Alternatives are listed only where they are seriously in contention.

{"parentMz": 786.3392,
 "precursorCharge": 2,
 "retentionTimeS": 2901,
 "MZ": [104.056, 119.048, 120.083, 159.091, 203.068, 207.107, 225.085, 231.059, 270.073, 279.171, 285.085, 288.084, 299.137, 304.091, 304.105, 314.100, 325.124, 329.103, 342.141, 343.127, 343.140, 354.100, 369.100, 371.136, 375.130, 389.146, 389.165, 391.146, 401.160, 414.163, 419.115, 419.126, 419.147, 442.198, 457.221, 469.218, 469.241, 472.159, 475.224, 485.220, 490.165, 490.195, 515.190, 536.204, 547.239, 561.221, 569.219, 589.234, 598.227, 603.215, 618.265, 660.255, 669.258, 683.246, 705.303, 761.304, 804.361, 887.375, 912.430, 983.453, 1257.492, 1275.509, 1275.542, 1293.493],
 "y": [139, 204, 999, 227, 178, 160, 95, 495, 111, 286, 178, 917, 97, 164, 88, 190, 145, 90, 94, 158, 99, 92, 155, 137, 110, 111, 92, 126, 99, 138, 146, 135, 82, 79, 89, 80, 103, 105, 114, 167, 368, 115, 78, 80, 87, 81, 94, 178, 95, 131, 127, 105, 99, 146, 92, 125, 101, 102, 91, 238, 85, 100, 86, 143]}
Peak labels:
  120.08 imm F
  159.09 imm W
  203.07 a_2
  231.06 b_2
  270.07 b_3-H2O
  279.17 y_2
  288.08 b_3
  371.14 internal-SWD-H2O
  389.15 internal-SWD
  419.13 b_4
  472.16 b_5-H2O
  490.17 b_5
  589.23 b_6
  660.26 b_7
  761.30 b_8
  983.45 y_9
  1275.51 b_13-H2O
  1293.49 b_13
Candidate: DDGMAVATGSWDSFL - 99%
PTMs: none
Chemical formula: C68H98N16O25S
Explained intensity: 49%
Bond coverage: 8 of 14
Order taken from the database: G9-S13, F14-L15

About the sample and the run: Material from Homo sapiens was analysed. Digestion enzyme: none used. Acquisition instrument: TripleTOF 5600.